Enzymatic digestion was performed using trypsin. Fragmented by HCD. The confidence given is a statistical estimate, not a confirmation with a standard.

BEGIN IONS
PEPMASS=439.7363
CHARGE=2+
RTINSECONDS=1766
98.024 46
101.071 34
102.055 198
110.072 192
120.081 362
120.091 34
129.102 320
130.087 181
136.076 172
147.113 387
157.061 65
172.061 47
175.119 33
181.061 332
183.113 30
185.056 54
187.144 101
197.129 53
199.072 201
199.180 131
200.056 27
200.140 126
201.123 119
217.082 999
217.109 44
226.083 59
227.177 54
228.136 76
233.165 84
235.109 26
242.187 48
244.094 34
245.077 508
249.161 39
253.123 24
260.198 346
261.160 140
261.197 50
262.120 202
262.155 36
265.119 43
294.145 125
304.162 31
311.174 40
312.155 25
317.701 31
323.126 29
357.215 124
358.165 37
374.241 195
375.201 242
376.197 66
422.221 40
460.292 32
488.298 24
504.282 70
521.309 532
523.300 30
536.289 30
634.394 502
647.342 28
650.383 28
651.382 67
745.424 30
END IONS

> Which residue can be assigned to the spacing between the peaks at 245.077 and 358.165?
They sit 113.088 apart, and that matches leucine or isoleucine (L/I) (residue mass 113.084).

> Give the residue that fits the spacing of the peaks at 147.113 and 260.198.
Gap: 113.085 | Match: leucine or isoleucine (L/I) | Residue mass: 113.084

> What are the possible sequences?
DELFNLK
Conf.: almost certain, 98%

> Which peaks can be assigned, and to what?
102.055  imm E
120.081  imm F
129.102  y1-H2O
130.087  y1-NH3
147.113  y1
200.140  internal-NL-CO
217.082  a2
228.136  internal-NL
242.187  y2-H2O
245.077  b2
260.198  y2
261.160  y4++
262.120  internal-FN
317.701  y5++
357.215  y3-NH3
358.165  b3
374.241  y3
375.201  internal-LFN
504.282  y4-NH3
521.309  y4
634.394  y5
745.424  y6-H2O

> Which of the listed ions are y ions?
y1, y2, y3, y4 and y5.

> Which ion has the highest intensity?
The signal at m/z 217.082 corresponds to a2, namely the first 2 residues (DE), charge 1+, minus CO.

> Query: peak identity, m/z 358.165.
mz=358.165; ion=b3; description=the first 3 residues (DEL), charge 1+